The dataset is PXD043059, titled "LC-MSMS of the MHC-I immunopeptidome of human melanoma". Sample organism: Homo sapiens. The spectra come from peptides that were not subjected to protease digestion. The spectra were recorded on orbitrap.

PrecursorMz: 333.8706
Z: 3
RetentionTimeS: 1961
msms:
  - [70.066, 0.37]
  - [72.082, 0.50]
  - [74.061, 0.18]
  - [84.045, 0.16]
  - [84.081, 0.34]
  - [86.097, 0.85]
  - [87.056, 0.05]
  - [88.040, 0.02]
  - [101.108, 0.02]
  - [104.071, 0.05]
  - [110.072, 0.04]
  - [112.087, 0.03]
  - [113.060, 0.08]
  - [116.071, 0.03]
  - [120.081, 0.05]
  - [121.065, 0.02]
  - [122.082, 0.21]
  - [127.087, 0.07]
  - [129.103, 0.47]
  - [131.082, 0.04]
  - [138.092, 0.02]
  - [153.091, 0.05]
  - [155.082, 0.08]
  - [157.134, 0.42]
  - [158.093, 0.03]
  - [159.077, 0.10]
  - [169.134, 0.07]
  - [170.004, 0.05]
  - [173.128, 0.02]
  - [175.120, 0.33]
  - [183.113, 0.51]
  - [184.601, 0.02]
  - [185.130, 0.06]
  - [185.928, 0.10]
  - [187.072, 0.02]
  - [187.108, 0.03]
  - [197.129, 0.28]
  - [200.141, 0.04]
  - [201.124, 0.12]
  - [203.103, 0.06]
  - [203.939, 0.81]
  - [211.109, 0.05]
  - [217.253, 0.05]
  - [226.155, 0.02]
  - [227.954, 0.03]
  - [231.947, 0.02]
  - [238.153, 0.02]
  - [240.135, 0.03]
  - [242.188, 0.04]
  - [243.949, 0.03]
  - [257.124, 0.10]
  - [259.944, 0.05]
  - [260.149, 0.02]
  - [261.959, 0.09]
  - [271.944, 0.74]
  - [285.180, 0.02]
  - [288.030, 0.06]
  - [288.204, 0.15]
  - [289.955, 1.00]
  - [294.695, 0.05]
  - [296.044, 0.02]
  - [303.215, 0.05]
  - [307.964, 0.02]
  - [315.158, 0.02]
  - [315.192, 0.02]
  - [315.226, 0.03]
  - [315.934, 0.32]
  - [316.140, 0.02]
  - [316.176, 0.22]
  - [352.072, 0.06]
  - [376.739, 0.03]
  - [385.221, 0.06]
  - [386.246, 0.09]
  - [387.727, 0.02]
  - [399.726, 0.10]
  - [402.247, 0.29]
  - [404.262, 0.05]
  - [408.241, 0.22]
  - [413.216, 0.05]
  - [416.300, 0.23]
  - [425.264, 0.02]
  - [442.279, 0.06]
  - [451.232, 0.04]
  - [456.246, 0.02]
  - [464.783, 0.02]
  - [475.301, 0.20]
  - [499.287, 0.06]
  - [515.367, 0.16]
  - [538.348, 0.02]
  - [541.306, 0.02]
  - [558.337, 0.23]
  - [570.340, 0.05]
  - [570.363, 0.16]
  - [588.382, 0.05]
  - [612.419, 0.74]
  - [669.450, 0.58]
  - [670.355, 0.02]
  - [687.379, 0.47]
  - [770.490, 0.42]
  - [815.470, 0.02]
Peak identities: 72.082 immonium V, 84.045 immonium E-H2O, 84.081 immonium K-NH3, 86.097 immonium L/I, 87.056 immonium N, 101.108 immonium K, 112.087 immonium R-NH3, 157.134 a2, 158.093 y1-NH3, 175.120 y1, 185.130 b2, 288.204 y2, 385.221 y3-NH3, 399.726 y7-NH3 2+, 402.247 y3, 408.241 y7 2+, 464.783 y8 2+, 499.287 b5, 541.306 y5-NH3, 558.337 y5, 670.355 y6-NH3, 687.379 y6, 815.470 y7
Best candidate: AIKEGVNIR
Conf.: very high
Next best: none found
Modifications: none
Molecular formula: C43H78N14O13
Monoisotopic mass: 998.5873 Da
Intensity explained: 31%
Cleavages seen: 8 of 8
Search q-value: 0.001
Protein's organism: Homo sapiens
Precursor neutral mass: 998.590 Da